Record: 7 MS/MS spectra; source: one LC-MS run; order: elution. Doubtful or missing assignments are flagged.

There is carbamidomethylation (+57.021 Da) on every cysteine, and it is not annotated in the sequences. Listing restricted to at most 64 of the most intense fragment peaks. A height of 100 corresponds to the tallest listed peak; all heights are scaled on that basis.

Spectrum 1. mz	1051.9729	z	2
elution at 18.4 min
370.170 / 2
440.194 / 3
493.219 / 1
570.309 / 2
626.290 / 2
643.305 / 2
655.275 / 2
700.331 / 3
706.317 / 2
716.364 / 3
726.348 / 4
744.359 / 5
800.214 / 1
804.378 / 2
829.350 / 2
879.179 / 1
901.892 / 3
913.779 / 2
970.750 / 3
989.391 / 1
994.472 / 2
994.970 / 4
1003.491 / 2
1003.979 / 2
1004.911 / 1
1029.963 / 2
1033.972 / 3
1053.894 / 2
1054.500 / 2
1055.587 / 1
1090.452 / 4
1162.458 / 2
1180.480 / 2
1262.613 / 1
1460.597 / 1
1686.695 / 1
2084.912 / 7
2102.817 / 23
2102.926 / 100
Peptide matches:
1. SNVSSPATPTASSSSSTT[Phospho]PTR [50%]
2. SNVSSPATPTASSSSST[Phospho]TPTR [15%]
3. SNVSSPATPTASSSSSTTPT[Phospho]R [10%]
4. SNVSSPATPTASSSS[Phospho]STTPTR [5%]
Annotation under the best match: b(4)-H2O at 370.170, b(7)-NH3 at 626.290, b(7) at 643.305, y(5) at 655.275, a(8) at 716.364, b(8)-H2O at 726.348, b(8) at 744.359, y(7) at 829.350, y(18)^2+ at 901.892, y(10) at 1090.452, parent at 2102.926

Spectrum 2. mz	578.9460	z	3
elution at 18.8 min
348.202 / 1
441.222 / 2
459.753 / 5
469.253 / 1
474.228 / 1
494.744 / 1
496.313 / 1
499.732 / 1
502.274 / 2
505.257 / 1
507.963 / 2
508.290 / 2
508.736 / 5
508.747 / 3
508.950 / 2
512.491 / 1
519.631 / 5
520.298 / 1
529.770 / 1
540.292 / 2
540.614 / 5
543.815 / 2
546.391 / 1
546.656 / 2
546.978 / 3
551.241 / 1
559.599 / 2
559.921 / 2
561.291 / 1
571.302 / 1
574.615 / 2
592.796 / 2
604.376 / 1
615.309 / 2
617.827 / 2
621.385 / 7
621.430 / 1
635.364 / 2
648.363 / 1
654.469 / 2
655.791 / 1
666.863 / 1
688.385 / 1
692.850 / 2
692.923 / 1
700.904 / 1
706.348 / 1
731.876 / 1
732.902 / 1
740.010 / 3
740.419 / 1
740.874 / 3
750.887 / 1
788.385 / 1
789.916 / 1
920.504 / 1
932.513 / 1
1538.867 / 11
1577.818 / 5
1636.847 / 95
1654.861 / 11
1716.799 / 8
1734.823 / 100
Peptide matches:
1. RPIERS[Phospho]QS[Phospho]PVHLR [90%]
Modified residues: phosphorylation on S6 and phosphorylation on S8; Molecular formula: C67H117N25O25P2; Explained intensity: 36%; Protein match: Msx2-interacting protein (SPEN, Q96T58); Protein positions: 720-732
Annotation: b(7)^2+ at 474.228, b(8)-H3PO4^2+ at 508.736, y(5) at 621.385, b(5)-NH3 at 635.364, b(10)^2+ at 655.791, b(12)-H3PO4^2+ at 731.876, y(12)-H3PO4^2+ at 740.874, y(6) at 788.385, parent at 1734.823

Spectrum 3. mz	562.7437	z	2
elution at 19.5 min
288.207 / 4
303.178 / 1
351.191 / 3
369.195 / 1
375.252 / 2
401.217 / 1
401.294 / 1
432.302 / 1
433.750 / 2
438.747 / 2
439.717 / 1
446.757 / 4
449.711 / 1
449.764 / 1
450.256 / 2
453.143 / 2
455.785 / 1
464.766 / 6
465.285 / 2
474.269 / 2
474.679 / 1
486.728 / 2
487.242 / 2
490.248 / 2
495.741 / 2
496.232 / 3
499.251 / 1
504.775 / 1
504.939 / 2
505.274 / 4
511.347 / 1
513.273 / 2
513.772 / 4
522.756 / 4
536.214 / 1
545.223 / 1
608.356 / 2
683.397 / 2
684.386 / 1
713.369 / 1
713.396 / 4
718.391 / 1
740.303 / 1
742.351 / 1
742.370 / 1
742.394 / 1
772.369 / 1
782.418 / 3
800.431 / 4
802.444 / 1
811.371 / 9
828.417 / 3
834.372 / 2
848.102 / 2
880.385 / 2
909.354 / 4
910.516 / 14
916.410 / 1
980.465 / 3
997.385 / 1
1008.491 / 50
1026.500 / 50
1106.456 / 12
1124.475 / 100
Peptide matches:
1. KSS[Phospho]SSS[Phospho]LLR [35%]
2. KSS[Phospho]SS[Phospho]SLLR [20%]
3. KSS[Phospho]S[Phospho]SSLLR [20%]
Annotation under the best match: y(2) at 288.207, y(3) at 401.294, y(8)-H3PO4^2+ at 449.711, b(4)-NH3 at 453.143, y(6) at 742.351, y(7)-H3PO4 at 811.371, y(7) at 909.354, parent at 1124.475

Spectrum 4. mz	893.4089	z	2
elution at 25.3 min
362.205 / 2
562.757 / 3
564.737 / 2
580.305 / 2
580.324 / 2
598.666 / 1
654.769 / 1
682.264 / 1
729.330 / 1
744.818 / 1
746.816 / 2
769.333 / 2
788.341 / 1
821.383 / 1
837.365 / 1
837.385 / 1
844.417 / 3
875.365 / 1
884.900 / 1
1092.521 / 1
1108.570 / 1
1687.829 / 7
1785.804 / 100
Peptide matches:
1. LPSAQT[Phospho]PNGTDYVASGK [65%]
2. LPSAQTPNGT[Phospho]DYVASGK [15%]
3. LPSAQTPNGTDY[Phospho]VASGK [5%]
Protein match: Protein PRRC2C (PRRC2C, Q9Y520); Protein positions: 1960-1976
Annotation under the best match: y(4) at 362.205, b(6)-H3PO4 at 580.305, y(14)^2+ at 744.818, y(15)^2+ at 788.341, parent-H3PO4^2+ at 844.417, parent-NH3^2+ at 884.900, parent at 1785.804

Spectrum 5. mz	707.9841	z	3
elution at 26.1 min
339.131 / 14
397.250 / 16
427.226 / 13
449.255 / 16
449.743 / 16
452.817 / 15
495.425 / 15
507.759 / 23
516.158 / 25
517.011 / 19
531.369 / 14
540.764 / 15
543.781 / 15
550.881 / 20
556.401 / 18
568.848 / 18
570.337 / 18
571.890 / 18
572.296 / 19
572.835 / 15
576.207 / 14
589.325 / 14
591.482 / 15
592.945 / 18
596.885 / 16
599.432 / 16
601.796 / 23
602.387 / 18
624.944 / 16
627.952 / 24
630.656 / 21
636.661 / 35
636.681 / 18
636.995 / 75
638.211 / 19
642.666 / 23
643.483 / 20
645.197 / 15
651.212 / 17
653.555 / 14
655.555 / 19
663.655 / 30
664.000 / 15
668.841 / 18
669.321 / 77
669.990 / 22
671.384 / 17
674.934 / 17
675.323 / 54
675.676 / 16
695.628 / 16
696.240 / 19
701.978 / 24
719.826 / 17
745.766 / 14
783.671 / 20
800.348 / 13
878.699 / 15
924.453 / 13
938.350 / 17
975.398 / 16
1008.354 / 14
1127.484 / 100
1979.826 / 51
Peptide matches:
1. ASAGHVAVS[Phospho]S[Phospho]PTPETGPLQR [25%]
2. ASAGHVAVSS[Phospho]PT[Phospho]PETGPLQR [10%]
3. ASAGHVAVS[Phospho]SPT[Phospho]PETGPLQR [10%]
4. AS[Phospho]AGHVAVSS[Phospho]PTPETGPLQR [10%]
Annotation under the best match: y(5) at 570.337, y(6) at 671.384, parent-H3PO4^3+ at 675.323, parent-H2O^3+ at 701.978, y(14)^2+ at 800.348, b(12)-H3PO4 at 1127.484

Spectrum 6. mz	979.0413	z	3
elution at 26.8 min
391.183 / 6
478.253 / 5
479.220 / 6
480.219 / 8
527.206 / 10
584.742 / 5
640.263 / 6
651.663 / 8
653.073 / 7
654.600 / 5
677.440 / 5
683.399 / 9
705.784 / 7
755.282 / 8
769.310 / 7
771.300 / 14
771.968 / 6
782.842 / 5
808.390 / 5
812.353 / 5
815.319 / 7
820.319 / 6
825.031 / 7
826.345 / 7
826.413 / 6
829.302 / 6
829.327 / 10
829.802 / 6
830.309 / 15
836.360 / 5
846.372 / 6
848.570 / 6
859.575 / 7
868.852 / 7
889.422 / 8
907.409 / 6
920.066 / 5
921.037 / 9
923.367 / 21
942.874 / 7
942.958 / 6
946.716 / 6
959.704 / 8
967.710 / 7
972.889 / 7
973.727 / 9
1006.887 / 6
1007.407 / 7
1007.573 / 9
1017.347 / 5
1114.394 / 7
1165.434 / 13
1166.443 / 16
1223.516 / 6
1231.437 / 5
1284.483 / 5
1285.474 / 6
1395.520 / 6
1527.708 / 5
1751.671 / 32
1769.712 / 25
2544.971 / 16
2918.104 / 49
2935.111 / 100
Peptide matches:
1. HSTS[Phospho]PSLDSEYNEELNEDDSQSDEK [40%]
2. HSTSPS[Phospho]LDSEYNEELNEDDSQSDEK [15%]
3. HSTSPSLDSEY[Phospho]NEELNEDDSQSDEK [10%]
4. HS[Phospho]TSPSLDSEYNEELNEDDSQSDEK [10%]
Annotation under the best match: y(3) at 391.183, y(11)^2+ at 640.263, b(13)-H2O^2+ at 755.282, y(13)^2+ at 769.310, y(14)^2+ at 826.345, b(15)-H3PO4^2+ at 836.360, y(8) at 923.367, b(17)^2+ at 1006.887, y(17)-NH3^2+ at 1007.407, b(20)^2+ at 1165.434, y(10) at 1166.443, b(11) at 1284.483, b(15)-H2O at 1751.671, b(15) at 1769.712, b(22) at 2544.971

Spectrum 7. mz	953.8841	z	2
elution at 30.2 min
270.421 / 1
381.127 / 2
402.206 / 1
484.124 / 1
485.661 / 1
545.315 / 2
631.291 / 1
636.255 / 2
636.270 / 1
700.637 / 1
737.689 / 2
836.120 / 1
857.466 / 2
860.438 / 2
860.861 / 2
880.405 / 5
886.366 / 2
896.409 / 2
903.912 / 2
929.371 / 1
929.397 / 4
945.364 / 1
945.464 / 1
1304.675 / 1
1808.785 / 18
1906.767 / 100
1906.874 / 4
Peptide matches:
1. HCGYTQLS[Phospho]PFSEDSAK [50%]
2. HCGYT[Phospho]QLSPFSEDSAK [5%]
Annotation under the best match: b(10)^2+ at 636.255, y(11)-NH3^2+ at 636.270, y(8) at 880.405, b(8)-H3PO4 at 929.397, parent-NH3^2+ at 945.364, parent at 1906.767

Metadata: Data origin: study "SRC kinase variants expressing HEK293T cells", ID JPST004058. In terms of species, the sample is from Homo sapiens. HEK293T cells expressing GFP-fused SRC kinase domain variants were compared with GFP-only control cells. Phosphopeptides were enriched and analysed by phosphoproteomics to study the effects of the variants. Experimental condition: strain: HEK293T; material: cell lysate; extract: TiO2 phosphopeptide enrichment; genotype: GFP only (control). The proteins were cleaved with trypsin.